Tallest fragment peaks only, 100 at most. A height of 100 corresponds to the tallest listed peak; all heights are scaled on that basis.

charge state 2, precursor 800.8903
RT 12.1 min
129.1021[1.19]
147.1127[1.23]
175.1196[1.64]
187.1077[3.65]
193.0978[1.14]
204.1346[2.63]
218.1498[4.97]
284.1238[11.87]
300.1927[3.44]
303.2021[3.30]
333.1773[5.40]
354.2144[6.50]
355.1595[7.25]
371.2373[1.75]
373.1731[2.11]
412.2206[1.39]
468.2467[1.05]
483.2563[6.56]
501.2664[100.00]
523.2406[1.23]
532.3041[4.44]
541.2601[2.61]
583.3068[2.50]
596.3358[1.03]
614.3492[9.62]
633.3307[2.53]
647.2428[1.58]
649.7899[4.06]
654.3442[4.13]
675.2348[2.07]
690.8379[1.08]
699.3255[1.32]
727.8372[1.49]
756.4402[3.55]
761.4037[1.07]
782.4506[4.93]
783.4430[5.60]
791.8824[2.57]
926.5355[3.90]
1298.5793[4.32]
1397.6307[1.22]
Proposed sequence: GYDSDHPRVVGDVGK
Confidence in the match: 99%
Close rivals: nothing close
Chemical formula: C68H105N21O24
Theoretical neutral mass: 1599.7641 Da
Explained intensity: 19%
Protein match: methylmalonyl-CoA mutase (Amuc_1983, B2UNS8)
Protein positions: 115-129
Protein's organism: Akkermansia muciniphila
Measured neutral mass: 1599.766 Da
Fragment matches: {"y1-H2O": 129.1021, "y1": 147.1127, "y2-NH3": 187.1077, "a2": 193.0978, "y2": 204.1346, "y3": 303.2021, "y10++": 532.3041, "y12++": 633.3307, "a6": 647.2428, "b12++": 649.7899, "b6": 675.2348, "y13++": 690.8379, "b13++": 699.3255, "b14++": 727.8372, "p-H2O++": 791.8824, "y9": 926.5355, "b12": 1298.5793, "b13": 1397.6307}

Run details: Sample organism: Akkermansia muciniphila ATCC BAA-835. The peptides come from proteins digested with trypsin. Peptides were fragmented with HCD and the spectra were recorded on Orbitrap Exploris 480.